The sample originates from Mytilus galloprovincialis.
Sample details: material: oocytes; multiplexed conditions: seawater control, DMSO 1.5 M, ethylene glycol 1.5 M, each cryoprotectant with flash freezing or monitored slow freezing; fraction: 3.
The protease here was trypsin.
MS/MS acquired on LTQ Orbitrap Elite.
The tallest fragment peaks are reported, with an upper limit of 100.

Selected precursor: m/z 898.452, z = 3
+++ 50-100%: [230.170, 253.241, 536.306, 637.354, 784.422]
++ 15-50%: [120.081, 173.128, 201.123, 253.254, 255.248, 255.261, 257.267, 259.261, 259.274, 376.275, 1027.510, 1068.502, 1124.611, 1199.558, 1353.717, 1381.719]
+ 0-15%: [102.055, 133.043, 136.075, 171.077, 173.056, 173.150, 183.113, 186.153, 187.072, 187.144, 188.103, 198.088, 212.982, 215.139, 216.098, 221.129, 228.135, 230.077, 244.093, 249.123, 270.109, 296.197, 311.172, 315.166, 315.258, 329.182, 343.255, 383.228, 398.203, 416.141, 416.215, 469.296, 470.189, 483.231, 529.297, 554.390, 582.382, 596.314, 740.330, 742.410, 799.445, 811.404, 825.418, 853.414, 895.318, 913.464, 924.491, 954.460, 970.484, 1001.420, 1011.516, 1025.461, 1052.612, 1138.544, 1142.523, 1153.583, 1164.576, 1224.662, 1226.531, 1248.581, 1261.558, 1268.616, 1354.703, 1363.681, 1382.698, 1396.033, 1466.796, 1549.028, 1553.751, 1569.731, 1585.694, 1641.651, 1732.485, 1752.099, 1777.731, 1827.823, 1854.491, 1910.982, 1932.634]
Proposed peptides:
  ISLNTINRPDGAEIGDGGEFTC[Carbamidomethyl]K[TMT6plex]	99%
Formula: C111[13C]4H186N31[15N]O40S
Theoretical neutral mass: 2692.3329 Da
Intensity explained: 49%
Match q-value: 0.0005
Source protein: Ig-like domain-containing protein (MGAL_10B063123, A0A8B6C7W9)
Taxon: Mytilus galloprovincialis
Precursor neutral mass: 2692.334 Da
Interpreted peaks: immonium E at 102.055, immonium F at 120.081, immonium C(cam) at 133.043, a2 at 173.128, b2-H2O at 183.113, b2 at 201.123, internal GDG at 230.077, whole tag at 230.170, internal DGA at 244.093, internal PDG at 270.109, b3-H2O at 296.197, internal LNT-H2O at 311.172, internal SLN at 315.166, internal LNT at 329.182, y1 at 376.275, internal SLNT at 416.215, internal PDGAE at 470.189, internal NRPD at 483.231, b5 at 529.297, y2 at 536.306, y3 at 637.354, y4 at 784.422, b16-NH3++ at 825.418, y5 at 913.464, y6 at 970.484, y7 at 1027.510, b10 at 1124.611, y8 at 1142.523, y9 at 1199.558, a13 at 1353.717, b13 at 1381.719, y13 at 1569.731